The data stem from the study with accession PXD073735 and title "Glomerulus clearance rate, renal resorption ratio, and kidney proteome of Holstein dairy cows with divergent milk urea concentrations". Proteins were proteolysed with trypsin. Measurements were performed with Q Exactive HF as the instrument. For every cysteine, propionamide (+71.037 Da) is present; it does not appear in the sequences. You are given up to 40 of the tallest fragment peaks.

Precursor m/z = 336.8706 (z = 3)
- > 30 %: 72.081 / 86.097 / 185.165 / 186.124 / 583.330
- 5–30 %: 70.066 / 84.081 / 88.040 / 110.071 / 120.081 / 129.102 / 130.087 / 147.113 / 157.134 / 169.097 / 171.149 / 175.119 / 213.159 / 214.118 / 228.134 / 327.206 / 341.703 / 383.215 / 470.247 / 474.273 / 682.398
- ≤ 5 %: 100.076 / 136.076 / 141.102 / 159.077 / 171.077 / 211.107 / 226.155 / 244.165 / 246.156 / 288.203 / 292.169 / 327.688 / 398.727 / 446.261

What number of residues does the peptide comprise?
It has 9 residues.

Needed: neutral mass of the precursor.
Subtract 1.00728 from the m/z and multiply the result by 3: 1007.590 Da.

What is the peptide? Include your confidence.
VLNVISHAR (very strong)

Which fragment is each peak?
72.081 → immonium V
86.097 → immonium L/I
110.071 → immonium H
175.119 → y1
185.165 → a2
186.124 → int NV-CO
213.159 → b2
214.118 → int NV
228.134 → int LN
246.156 → y2
292.169 → y5^2
327.206 → b3
341.703 → y6^2
383.215 → y3
398.727 → y7^2
446.261 → y8-H2O^2
470.247 → y4
583.330 → y5
682.398 → y6

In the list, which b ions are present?
b2 and b3.

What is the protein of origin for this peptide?
Large ribosomal subunit protein mL37 (MRPL37, A4FUC0), residues 154 to 162.